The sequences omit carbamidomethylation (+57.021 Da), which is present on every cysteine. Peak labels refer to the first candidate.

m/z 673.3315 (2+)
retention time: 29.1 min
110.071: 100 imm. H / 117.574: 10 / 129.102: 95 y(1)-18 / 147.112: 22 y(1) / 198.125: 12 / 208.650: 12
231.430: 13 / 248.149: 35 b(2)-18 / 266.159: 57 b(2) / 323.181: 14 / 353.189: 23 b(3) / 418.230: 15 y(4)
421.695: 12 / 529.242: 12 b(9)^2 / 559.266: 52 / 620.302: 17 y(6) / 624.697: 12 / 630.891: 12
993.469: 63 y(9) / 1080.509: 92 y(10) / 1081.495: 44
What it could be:
1) HKSPEFAMEAAK [near certain]
Formula: C59H92N16O18S | Error: -0.9 ppm | Matched intensity: 73% | Bond coverage: 6 of 11 | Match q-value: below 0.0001 | Protein match: Phosphoglucomutase (BATR1942_02255, A0ABN3Z9K5) | Protein positions: 96-107 | Organism: Bacillus atrophaeus | Measured neutral mass: 1344.648 Da

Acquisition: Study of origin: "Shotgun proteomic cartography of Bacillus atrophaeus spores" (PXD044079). The biological material was derived from Bacillus atrophaeus ATCC 9372. Sample conditions: strain: ATCC 9372; material: spores; extract: SDS-PAGE single band, trypsin digest. Protease: trypsin. Mass spectrometer: Q Exactive HF.